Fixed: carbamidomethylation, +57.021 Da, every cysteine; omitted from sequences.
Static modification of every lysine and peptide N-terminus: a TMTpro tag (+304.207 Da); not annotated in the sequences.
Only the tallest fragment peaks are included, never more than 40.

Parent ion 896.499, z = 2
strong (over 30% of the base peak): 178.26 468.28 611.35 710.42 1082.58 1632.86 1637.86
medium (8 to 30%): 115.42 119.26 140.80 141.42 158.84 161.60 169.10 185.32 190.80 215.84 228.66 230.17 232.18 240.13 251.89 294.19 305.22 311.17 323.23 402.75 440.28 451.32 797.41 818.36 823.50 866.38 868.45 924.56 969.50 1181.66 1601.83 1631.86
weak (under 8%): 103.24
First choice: YQSNATLVCK (99%)
Modifications: only the fixed ones | Formula: C66[13C]14H132N16[15N]4O23S | Calculated monoisotopic mass: 1790.9846 Da | Bonds covered: 7 of 9 | Protein match: Titin (Ttn, A2ASS6) | Species: Mus musculus | Observed mass: 1790.983 Da | Stretches of unproven order: Q2-N4
Fragment assignments:
  305.22 intact tag
  440.28 a1
  451.32 y1
  468.28 b1
  611.35 y2
  710.42 y3
  797.41 b4
  823.50 y4
  868.45 b5
  924.56 y5
  969.50 b6
  1082.58 b7
  1181.66 b8

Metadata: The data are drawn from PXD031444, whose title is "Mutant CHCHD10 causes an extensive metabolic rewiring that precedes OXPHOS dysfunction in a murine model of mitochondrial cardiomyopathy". Organism: Mus musculus. Sample details: material: heart. Proteolysis was carried out with trypsin. Note that the data were acquired on Orbitrap Fusion Lumos with HCD fragmentation.